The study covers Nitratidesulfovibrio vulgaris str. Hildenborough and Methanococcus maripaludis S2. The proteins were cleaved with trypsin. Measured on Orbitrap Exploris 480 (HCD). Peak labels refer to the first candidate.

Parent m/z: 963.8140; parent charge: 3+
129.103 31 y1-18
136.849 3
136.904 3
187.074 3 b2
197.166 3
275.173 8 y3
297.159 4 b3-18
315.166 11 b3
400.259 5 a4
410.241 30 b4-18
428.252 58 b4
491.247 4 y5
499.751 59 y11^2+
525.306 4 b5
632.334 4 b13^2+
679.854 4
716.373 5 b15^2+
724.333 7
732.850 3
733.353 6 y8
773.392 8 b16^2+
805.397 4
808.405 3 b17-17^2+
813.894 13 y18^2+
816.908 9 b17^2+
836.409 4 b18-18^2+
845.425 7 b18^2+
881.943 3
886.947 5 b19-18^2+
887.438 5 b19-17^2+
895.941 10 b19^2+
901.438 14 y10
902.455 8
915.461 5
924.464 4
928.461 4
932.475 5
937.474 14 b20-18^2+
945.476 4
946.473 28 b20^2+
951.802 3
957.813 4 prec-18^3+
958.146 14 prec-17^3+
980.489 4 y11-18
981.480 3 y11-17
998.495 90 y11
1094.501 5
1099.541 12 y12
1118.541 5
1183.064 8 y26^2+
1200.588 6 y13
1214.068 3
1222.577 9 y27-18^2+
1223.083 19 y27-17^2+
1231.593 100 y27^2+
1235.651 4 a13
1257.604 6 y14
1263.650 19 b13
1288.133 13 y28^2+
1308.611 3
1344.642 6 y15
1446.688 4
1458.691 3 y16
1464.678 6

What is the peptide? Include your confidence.
GEKLPPERGNGGAPANSGTTPPAGNATDGAK
Confidence: confident

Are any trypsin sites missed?
The number of missed sites is 2: after K3 and R8.

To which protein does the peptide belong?
ATP-dependent zinc metalloprotease FtsH (ftsH, Q72CK5, Nitratidesulfovibrio vulgaris), residues 594 to 624.

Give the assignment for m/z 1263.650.
m/z 1263.650 represents b13, namely the first 13 residues (GEKLPPERGNGGA), charge 1+.